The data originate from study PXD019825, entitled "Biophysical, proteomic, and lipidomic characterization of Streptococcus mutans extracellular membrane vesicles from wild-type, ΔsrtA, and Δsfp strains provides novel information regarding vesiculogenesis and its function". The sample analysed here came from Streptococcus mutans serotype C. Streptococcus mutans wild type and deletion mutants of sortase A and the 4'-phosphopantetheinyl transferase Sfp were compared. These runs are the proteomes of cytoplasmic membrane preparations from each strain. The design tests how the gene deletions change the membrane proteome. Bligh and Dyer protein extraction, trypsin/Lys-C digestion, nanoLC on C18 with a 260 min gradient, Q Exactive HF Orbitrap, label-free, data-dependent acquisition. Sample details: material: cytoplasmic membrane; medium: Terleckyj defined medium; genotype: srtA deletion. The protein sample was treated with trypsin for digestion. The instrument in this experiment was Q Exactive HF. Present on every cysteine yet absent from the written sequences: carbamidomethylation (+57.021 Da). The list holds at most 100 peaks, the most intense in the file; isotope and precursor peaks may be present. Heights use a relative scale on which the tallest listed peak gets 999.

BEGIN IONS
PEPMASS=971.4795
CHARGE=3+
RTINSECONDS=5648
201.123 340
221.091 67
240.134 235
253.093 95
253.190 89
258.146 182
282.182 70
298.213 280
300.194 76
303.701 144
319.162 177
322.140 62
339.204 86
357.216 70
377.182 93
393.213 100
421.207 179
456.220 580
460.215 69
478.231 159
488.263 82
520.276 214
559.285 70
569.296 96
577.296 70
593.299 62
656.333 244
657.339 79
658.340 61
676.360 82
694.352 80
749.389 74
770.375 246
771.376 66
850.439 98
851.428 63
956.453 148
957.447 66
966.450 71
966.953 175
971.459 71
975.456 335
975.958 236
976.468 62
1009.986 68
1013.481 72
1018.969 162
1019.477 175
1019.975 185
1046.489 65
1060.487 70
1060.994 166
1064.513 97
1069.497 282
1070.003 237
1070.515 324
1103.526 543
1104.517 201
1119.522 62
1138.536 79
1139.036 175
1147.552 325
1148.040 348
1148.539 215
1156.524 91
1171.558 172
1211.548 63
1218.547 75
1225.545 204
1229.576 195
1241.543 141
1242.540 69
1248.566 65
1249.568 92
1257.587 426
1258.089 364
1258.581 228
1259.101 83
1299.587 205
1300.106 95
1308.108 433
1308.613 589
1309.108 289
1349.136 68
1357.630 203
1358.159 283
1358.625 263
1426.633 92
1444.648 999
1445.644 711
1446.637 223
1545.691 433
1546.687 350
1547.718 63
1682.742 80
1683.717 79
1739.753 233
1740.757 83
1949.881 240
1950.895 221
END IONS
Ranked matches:
#1 VVVTGYGVTSPIGHTPEDFWNSLHDGK	firm, 99%
Formula: C132H194N34O41
Calculated monoisotopic mass: 2911.4141 Da
Intensity explained: 70%
Backbone bonds with an ion: 20 of 26
Organism: Streptococcus mutans
Observed mass: 2911.417 Da
Order not shown by the fragments: G5-Y6, P11-I12, P16-E17, D25-K27
Annotation:
- y(3), 319.16
- y(4), 456.22
- y(5), 569.30
- y(6), 656.33
- y(7), 770.38
- y(8), 956.45
- y(9), 1103.53
- y(10), 1218.55
- y(12), 1444.65
- y(13), 1545.69
- y(14), 1682.74
- y(15), 1739.75
- y(17), 1949.88
- y(17)²⁺, 975.46
- y(18)²⁺, 1018.97
- y(19)²⁺, 1069.50
- y(21)²⁺, 1147.55
- y(23)²⁺, 1257.59
- y(24)²⁺, 1308.11
- y(25)²⁺, 1357.63
- b(3), 298.21
- b(7), 676.36
- y(7)-NH3²⁺, 377.18
- y(12)-H2O, 1426.63
- y(17)-H2O²⁺, 966.45
- y(17)-NH3²⁺, 966.95
- y(18)-H2O²⁺, 1009.99
- y(19)-H2O²⁺, 1060.49
- y(19)-NH3²⁺, 1060.99
- y(21)-H2O²⁺, 1138.54
- y(21)-NH3²⁺, 1139.04
- y(23)-H2O²⁺, 1248.57
- y(24)-NH3²⁺, 1299.59
- y(25)-NH3²⁺, 1349.14
- int. VT, 201.12
- int. GY, 221.09
- int. HD, 253.09
- int. TGY, 322.14
- int. VTGY, 421.21
- y(6) 13C, 657.34
- y(6) 13C2, 658.34
- y(7) 13C, 771.38
- y(17)²⁺ 13C, 975.96
- y(17)²⁺ 13C2, 976.47
- y(18)²⁺ 13C, 1019.48
- y(18)²⁺ 13C2, 1019.98
- y(19)²⁺ 13C, 1070.00
- y(23)²⁺ 13C, 1258.09
- y(23)²⁺ 13C2, 1258.58
- y(24)²⁺ 13C, 1308.61
- y(24)²⁺ 13C2, 1309.11
- y(12) 13C, 1445.64
- y(12) 13C2, 1446.64
- y(13) 13C, 1546.69
- y(15) 13C, 1740.76
- y(17) 13C, 1950.90